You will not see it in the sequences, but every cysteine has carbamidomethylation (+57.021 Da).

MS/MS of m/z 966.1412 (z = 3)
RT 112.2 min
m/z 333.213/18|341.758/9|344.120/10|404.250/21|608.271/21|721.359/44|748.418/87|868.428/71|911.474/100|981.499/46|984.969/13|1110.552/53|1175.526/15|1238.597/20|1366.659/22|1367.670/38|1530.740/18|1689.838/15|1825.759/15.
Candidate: DIQNHLFIEAGQYNDNLYGTSVASVK
Estimated probability: 90%
Modifications: none
Error: -0.7 ppm
Share of listed intensity explained: 92%
Cleavages seen: 12 of 25
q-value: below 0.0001
From protein: DLG1 (MEDL_20733, A0A8S3RHZ5)
Position in protein: 754-779
Organism: Mytilus edulis
Residues whose order the peaks leave open: D1-H5, A10-G11, N14-L17, G19-V22, S24-K26
Matched peaks: y9 = 911.474, y8 = 748.418, b7 = 868.428, b9 = 1110.552, b8 = 981.499, b6 = 721.359, y13 = 1367.670, b12 = 1366.659, b5 = 608.271, y4 = 404.250, b11 = 1238.597, y14 = 1530.740, y3 = 333.213, b17-NH3^2 = 984.969, NDN internal = 344.120

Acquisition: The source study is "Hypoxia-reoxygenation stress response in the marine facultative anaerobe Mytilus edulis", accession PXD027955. Source species: Mytilus edulis. Conditions of this sample: material: digestive gland mitochondria; extract: phosphoprotein enrichment; treatment: normoxic control. For digestion, trypsin was used. The spectra were recorded on Q Exactive.